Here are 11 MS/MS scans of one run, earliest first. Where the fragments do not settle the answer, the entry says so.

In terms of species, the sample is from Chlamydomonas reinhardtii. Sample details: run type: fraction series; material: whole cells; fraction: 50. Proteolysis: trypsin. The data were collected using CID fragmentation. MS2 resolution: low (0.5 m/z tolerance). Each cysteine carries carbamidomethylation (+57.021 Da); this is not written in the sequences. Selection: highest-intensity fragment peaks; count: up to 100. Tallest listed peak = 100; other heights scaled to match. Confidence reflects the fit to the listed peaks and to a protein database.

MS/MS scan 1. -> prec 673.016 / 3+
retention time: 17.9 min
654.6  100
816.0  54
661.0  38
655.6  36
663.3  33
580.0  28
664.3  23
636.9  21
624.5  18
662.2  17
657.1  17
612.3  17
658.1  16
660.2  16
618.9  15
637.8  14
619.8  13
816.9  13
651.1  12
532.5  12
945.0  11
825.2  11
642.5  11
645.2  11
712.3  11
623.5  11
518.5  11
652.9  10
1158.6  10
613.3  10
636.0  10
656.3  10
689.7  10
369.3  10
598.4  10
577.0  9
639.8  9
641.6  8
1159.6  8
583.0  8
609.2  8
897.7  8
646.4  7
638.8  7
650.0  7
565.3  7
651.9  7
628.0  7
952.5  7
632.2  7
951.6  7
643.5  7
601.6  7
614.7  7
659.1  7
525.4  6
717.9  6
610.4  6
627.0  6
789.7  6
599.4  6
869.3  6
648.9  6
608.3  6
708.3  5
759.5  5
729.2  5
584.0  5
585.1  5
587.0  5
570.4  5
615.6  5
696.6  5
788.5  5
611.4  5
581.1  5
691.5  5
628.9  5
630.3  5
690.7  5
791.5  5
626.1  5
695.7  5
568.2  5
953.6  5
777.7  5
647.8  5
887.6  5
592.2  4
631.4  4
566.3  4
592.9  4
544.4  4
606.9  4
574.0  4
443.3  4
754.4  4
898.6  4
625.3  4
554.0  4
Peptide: KGEKPPAPEDQQETLPPR, probability 0.99
Formula: C87H141N25O30; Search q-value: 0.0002; Protein: Negatively light-regulated protein (CHLRE_06g307200v5, A8IMV0); Residues: 58-75; Order taken from the database: G2-K4, P5-A7, P8-Q12, E13-L15, P16-R18
Labelled peaks:
369.3  y3 +PPR
712.3  y6 +ETL
945.0  y17^2
443.3  b4
708.3  b7 +PPA
825.2  b15^2
816.0  b15-H2O^2

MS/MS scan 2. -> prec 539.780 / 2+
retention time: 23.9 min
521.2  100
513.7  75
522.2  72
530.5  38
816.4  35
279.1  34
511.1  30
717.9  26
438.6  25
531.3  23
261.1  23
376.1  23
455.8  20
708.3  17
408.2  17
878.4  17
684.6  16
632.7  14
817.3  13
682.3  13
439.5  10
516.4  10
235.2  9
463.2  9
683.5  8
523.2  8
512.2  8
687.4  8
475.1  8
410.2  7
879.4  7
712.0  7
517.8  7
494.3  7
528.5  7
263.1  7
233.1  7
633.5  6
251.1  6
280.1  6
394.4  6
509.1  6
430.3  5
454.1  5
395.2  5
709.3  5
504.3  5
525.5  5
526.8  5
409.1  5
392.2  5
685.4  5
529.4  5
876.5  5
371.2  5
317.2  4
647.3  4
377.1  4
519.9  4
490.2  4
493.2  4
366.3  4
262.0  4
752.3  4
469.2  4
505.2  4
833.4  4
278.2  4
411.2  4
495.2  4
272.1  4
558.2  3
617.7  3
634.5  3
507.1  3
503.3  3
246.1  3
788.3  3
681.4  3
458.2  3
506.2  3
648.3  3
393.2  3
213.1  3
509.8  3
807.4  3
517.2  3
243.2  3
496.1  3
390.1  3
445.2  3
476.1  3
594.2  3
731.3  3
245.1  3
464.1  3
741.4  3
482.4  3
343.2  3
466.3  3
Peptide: YVEEQLAAR, probability 0.99
Formula: C47H75N13O16; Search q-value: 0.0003; Protein: Uncharacterized protein (CHLRE_10g423350v5, A8ICG2); Residues: 109-117; Order taken from the database: Y1-V2, A8-R9
Labelled peaks:
246.1  y2 +AR
317.2  y3 +A
430.3  y4 +L
687.4  y6 +EQ
816.4  y7 +E
263.1  b2 +YV
392.2  b3 +E
521.2  b4 +E
833.4  b7 +QLA
245.1  b2-H2O
235.2  a2
530.5  p-H2O^2
817.3  y7 isotope

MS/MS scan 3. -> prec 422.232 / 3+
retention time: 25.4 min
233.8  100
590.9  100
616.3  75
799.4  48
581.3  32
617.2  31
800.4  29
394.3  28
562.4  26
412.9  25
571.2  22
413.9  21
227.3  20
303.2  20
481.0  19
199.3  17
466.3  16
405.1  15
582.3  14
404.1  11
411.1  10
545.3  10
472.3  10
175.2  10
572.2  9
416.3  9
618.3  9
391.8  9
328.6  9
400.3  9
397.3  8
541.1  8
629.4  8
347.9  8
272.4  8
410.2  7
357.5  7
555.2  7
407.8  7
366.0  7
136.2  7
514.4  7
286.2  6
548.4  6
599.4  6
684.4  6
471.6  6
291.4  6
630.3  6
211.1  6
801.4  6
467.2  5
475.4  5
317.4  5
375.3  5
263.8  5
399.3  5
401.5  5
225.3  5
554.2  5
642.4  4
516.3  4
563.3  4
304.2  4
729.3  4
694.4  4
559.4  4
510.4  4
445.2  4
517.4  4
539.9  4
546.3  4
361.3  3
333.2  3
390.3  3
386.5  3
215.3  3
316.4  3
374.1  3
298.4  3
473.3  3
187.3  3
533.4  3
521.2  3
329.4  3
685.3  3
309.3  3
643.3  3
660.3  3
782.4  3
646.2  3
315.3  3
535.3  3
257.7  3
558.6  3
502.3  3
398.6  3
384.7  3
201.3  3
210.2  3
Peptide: WREVLDYKR, probability 0.99
Formula: C58H89N17O15; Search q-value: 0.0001; Protein: ATP-dependent Clp protease proteolytic subunit (CHLRE_07g331500v5, A8IH07); Residues: 183-191; Order taken from the database: W1-E3
Labelled peaks:
175.2  y1 +R
303.2  y2 +K
466.3  y3 +Y
233.8  y3^2
581.3  y4 +D
694.4  y5 +L
397.3  y6^2 +V
472.3  b3 +WRE
571.2  b4 +V
684.4  b5 +L
799.4  b6 +D
400.3  b6^2
416.3  p-H2O^3
136.2  Y immonium
467.2  y3 isotope
473.3  b3 isotope
572.2  b4 isotope
582.3  y4 isotope
685.3  b5 isotope
800.4  b6 isotope

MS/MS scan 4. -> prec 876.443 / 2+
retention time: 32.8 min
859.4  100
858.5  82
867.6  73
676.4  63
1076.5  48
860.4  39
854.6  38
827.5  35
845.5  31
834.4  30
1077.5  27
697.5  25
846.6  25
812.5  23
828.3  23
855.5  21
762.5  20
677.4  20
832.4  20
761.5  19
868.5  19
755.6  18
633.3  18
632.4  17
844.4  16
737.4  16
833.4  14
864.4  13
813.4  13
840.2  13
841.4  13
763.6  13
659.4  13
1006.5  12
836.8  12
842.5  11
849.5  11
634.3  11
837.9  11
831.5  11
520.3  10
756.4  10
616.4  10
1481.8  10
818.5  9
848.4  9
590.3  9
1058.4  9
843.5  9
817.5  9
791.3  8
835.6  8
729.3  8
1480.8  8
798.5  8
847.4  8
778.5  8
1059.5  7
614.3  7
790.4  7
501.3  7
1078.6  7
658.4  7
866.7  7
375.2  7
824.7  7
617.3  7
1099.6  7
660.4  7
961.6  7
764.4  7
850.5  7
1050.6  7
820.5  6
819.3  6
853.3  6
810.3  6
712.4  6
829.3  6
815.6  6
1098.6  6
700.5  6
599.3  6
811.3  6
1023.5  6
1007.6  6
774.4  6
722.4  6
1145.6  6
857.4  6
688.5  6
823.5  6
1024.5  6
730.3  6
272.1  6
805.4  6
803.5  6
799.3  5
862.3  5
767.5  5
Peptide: KTEEQIMTDFTRPR, probability 0.99
Formula: C74H122N22O25S; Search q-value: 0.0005; Protein: ATP-dependent Clp protease proteolytic subunit (CHLRE_03g204350v5, A8IXD6); Residues: 195-208; Order taken from the database: T2-E3, E4-Q5, M7-T8, F10-R12, P13-R14
Labelled peaks:
272.1  y2 +PR
676.4  y5 +FTR
791.3  y6 +D
1023.5  y8 +MT
697.5  y11^2 +EQI
812.5  y13^2 +TE
616.4  b5
729.3  b6 +I
961.6  b8 +MT
1076.5  b9 +D
1480.8  b12 +FTR
658.4  y5-H2O
659.4  y5-NH3
774.4  y6-NH3
1006.5  y8-NH3
599.3  b5-NH3
712.4  b6-NH3
1058.4  b9-H2O
832.4  a7
867.6  p-H2O^2
660.4  y5-NH3 isotope
677.4  y5 isotope
1007.6  y8-NH3 isotope
1077.5  b9 isotope

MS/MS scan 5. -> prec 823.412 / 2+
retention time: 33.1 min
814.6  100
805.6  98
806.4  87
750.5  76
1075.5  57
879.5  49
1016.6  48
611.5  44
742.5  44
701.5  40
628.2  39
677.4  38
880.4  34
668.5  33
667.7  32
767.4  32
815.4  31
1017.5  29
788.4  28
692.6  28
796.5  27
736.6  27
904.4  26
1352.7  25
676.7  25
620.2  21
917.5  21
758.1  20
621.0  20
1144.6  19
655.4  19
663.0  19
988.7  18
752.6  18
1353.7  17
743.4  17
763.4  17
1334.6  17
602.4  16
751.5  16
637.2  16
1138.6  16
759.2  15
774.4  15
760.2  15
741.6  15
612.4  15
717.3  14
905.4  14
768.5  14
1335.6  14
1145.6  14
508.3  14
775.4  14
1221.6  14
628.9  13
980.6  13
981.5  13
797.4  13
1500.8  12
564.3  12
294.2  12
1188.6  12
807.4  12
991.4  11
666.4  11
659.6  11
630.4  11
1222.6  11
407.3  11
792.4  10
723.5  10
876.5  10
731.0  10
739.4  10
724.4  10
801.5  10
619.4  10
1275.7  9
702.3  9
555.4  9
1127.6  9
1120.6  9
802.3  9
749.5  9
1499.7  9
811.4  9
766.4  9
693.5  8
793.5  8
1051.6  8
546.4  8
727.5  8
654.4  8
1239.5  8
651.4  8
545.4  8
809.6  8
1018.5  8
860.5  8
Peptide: MLEQQHHSFTLFK, probability 0.99
Formula: C75H112N20O20S; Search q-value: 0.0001; Order taken from the database: E3-Q4
Labelled peaks:
294.2  y2 +FK
407.3  y3 +L
508.3  y4 +T
655.4  y5 +F
742.5  y6 +S
879.5  y7 +H
1016.6  y8 +H
1144.6  y9 +Q
701.5  y11^2 +EQ
758.1  y12^2 +L
630.4  b5
767.4  b6 +H
904.4  b7 +H
991.4  b8 +S
1138.6  b9 +F
1239.5  b10 +T
1352.7  b11 +L
1499.7  b12 +F
750.5  b12^2
1127.6  y9-NH3
1120.6  b9-H2O
1221.6  b10-H2O
1334.6  b11-H2O
602.4  a5
814.6  p-H2O^2
743.4  y6 isotope
768.5  b6 isotope
880.4  y7 isotope
905.4  b7 isotope
1017.5  y8 isotope
1145.6  y9 isotope
1353.7  b11 isotope

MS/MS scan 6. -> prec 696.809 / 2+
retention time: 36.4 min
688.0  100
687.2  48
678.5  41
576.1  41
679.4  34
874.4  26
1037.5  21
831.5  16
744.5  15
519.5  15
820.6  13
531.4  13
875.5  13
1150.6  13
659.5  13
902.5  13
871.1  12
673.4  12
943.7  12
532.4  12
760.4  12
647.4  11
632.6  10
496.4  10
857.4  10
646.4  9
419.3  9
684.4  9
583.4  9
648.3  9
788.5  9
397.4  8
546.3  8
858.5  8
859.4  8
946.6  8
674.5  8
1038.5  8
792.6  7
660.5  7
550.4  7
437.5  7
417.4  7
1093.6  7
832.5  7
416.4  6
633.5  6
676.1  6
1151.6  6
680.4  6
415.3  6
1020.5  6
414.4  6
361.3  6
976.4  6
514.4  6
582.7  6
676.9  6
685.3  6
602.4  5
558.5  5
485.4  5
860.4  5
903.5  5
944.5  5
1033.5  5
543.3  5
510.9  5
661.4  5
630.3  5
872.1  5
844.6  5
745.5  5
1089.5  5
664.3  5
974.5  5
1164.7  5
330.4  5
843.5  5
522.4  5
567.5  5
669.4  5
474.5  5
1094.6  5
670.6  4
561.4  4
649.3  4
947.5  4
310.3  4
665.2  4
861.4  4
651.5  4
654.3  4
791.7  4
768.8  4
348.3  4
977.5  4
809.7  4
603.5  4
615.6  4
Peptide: SSEDDAELEELR, probability 0.90
Formula: C55H89N15O27; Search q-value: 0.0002; Protein: C2 NT-type domain-containing protein (CHLRE_09g392655v5, A0A2K3DEA8); Residues: 748-759; Order taken from the database: S1-E3, D5-A6, E10-R12
Labelled peaks:
417.4  y3 +ELR
546.3  y4 +E
659.5  y5 +L
788.5  y6 +E
974.5  y8 +DA
1089.5  y9 +D
419.3  b4
976.4  b9
688.0  p-H2O^2
660.5  y5 isotope
977.5  b9 isotope

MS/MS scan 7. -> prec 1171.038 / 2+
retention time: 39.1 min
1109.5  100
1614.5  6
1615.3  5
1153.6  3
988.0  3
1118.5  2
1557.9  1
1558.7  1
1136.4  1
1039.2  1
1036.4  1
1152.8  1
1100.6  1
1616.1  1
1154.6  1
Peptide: SVALYGDMSSTESGSGPSTSAPPR, probability 0.60
Labelled peaks: -

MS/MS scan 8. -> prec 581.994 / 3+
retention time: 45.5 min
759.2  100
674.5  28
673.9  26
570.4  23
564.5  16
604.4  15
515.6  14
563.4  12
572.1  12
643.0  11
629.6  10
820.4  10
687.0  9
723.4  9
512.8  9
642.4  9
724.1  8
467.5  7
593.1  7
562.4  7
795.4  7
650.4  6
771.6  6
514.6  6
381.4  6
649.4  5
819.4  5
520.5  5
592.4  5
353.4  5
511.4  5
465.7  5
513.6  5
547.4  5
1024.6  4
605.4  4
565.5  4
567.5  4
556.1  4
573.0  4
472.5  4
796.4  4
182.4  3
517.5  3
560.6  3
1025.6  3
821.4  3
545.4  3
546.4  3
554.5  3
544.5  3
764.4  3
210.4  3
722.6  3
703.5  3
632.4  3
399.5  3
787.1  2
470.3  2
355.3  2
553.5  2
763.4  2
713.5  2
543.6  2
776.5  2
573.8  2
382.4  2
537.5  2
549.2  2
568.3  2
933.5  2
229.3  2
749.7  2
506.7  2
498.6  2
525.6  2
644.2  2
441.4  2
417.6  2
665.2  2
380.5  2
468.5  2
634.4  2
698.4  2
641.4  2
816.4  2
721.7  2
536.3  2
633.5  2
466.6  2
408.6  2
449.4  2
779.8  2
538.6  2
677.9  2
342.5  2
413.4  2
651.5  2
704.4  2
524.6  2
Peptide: QVAVYRPNLVGSWVR, probability 0.99
Formula: C80H126N24O20; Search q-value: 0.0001; Protein: Uncharacterized protein (CHLRE_03g192000v5, A8IWD6); Residues: 301-315; Order taken from the database: Q1-V2, R6-L9, W13-R15
Labelled peaks:
547.4  y4
604.4  y5 +G
703.5  y6 +V
592.4  y10^2
673.9  y11^2 +Y
723.4  y12^2 +V
759.2  y13^2 +A
643.0  b12^2
512.8  b9-NH3^2 or b9-H2O^2
605.4  y5 isotope

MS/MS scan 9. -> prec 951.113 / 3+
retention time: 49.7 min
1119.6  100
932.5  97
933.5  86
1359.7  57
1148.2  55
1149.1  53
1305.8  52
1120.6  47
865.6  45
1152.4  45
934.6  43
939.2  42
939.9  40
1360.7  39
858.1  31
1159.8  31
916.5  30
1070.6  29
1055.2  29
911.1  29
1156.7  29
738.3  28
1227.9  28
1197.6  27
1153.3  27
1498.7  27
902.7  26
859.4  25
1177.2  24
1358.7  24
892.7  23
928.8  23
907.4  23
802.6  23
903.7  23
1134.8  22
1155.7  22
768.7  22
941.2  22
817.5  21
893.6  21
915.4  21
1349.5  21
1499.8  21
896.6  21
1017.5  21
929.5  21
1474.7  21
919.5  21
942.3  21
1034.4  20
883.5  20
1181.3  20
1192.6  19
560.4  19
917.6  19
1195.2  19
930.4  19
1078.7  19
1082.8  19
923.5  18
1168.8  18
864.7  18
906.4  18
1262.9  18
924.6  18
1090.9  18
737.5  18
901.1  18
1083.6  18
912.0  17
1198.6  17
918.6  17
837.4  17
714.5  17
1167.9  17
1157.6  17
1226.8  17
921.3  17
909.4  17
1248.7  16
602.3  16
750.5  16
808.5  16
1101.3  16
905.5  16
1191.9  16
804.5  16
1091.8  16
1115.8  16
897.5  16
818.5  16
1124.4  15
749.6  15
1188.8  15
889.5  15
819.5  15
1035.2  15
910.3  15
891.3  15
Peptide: QLSEVWMCVDKDLKPFTCDSHQK, probability 0.99
Formula: C123H191N33O39S3; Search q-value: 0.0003; Protein: Uncharacterized protein (CHLRE_06g306550v5, A0A2K3DRE4); Residues: 165-187; Order taken from the database: Q1-L2, S3-E4, M7-C8, V9-D10, D12-P15, F16-D19, S20-K23
Labelled peaks:
738.3  y12^2
802.6  y13^2 +K
909.4  y15^2 +VD
1055.2  y17^2 +MC
1148.2  y18^2 +W
1197.6  y19^2 +V
1305.8  y21^2 +SE
1034.4  b8
1248.7  b10 +VD
915.4  b15^2
1177.2  b19^2
858.1  b14-H2O^2
1119.6  y9 or b18^2
1035.2  b8 isotope

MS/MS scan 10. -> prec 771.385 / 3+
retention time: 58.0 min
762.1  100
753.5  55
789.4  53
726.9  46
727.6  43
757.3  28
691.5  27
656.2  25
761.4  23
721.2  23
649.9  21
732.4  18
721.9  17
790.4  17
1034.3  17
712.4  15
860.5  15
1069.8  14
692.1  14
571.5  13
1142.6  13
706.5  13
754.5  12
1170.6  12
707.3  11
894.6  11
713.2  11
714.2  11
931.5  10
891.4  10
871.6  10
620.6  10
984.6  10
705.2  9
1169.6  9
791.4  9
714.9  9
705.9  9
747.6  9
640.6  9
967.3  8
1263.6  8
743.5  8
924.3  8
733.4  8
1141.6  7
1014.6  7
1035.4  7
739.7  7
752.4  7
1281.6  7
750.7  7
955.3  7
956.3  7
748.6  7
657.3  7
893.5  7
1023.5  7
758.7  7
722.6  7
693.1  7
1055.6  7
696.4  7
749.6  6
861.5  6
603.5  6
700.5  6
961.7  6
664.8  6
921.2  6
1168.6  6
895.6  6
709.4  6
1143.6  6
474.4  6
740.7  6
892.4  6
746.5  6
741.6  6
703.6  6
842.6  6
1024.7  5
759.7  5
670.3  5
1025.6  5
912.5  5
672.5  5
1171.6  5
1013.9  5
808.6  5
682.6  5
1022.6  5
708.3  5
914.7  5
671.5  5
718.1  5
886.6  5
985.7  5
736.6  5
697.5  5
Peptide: DAVGEVGEGAAVLAAAAAGEEEVAR, probability 0.99
Formula: C96H158N28O38; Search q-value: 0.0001; Protein: EF-hand domain-containing protein (CHLRE_13g562800v5, A0A2K3CZ36); Residues: 888-912; Order taken from the database: D1-V6, G7-E8, G9-L13, E22-V23
Labelled peaks:
474.4  y4
732.4  y6 +EE
789.4  y7 +G
860.5  y8 +A
931.5  y9 +A
871.6  y19^2
757.3  b8
1168.6  b13
656.2  b15^2 +AA
691.5  b16^2 +A
726.9  b17^2 +A
1034.3  b23^2
1069.8  b24^2 +A
753.5  b18-H2O^2
620.6  b14^2 or y13-H2O^2
984.6  b22^2 or y10-H2O
733.4  y6 isotope
790.4  y7 isotope
861.5  y8 isotope

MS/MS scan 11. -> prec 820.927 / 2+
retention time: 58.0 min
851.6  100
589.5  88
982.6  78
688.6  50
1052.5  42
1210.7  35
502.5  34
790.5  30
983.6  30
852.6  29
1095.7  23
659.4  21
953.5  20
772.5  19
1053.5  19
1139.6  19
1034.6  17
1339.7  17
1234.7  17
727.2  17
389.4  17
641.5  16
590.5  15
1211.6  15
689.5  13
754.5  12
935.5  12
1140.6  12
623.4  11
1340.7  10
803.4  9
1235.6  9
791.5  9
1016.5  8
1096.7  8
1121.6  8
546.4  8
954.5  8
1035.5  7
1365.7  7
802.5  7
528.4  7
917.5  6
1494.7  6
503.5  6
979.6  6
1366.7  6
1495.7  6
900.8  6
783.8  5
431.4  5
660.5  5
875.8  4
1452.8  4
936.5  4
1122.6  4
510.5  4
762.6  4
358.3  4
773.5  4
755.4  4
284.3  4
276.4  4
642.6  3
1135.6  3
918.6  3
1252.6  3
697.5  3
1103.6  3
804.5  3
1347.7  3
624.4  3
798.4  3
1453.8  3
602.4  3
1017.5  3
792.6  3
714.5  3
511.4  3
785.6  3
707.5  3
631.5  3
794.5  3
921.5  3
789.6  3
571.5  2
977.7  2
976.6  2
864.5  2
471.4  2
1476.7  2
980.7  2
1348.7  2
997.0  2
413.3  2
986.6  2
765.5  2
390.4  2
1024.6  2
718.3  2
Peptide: STLEDLMYVSILEK, probability 0.99
Formula: C73H121N15O25S; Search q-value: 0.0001; Protein: Uncharacterized protein (CHLRE_12g510000v5, A0A2K3D2N5); Residues: 125-138; Order taken from the database: S1-T2
Labelled peaks:
276.4  y2 +EK
389.4  y3 +L
502.5  y4 +I
589.5  y5 +S
688.6  y6 +V
851.6  y7 +Y
982.6  y8 +M
1095.7  y9 +L
1210.7  y10 +D
1339.7  y11 +E
1452.8  y12 +L
727.2  y12^2
431.4  b4
546.4  b5 +D
659.4  b6 +L
790.5  b7 +M
953.5  b8 +Y
1052.5  b9 +V
1139.6  b10 +S
1252.6  b11 +I
1365.7  b12 +L
1494.7  b13 +E
571.5  y5-H2O
284.3  b3-H2O
413.3  b4-H2O
528.4  b5-H2O
641.5  b6-H2O
772.5  b7-H2O
935.5  b8-H2O
1034.6  b9-H2O
1121.6  b10-H2O
1234.7  b11-H2O
1347.7  b12-H2O
1476.7  b13-H2O
631.5  a6
1024.6  a9
390.4  y3 isotope
503.5  y4 isotope
590.5  y5 isotope
642.6  b6-H2O isotope
660.5  b6 isotope
689.5  y6 isotope
773.5  b7-H2O isotope
791.5  b7 isotope
852.6  y7 isotope
936.5  b8-H2O isotope
954.5  b8 isotope
983.6  y8 isotope
1035.5  b9-H2O isotope
1053.5  b9 isotope
1096.7  y9 isotope
1122.6  b10-H2O isotope
1140.6  b10 isotope
1211.6  y10 isotope
1235.6  b11-H2O isotope
1340.7  y11 isotope
1348.7  b12-H2O isotope
1366.7  b12 isotope
1453.8  y12 isotope
1495.7  b13 isotope